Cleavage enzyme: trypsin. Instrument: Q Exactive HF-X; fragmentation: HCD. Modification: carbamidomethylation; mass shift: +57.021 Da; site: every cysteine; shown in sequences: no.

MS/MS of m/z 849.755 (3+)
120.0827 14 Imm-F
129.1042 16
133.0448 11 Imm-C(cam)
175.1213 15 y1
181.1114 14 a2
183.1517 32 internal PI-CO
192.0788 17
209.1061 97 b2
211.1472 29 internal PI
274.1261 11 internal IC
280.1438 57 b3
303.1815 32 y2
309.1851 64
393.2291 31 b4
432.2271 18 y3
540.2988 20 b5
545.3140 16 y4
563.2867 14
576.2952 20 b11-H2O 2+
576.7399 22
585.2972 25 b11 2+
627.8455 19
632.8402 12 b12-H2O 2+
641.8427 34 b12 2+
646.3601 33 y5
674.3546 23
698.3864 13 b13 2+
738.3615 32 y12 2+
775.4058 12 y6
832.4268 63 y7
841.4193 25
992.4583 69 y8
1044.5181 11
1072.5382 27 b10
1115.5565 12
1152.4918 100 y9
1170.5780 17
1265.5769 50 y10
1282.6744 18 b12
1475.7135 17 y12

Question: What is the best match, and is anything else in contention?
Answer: AHAIFKN(+0.98)GMTPIICCGETLEQR [90%]

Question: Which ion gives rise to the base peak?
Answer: It is y9 at m/z 1152.4918: the last 9 residues (CCGETLEQR), charge 1+.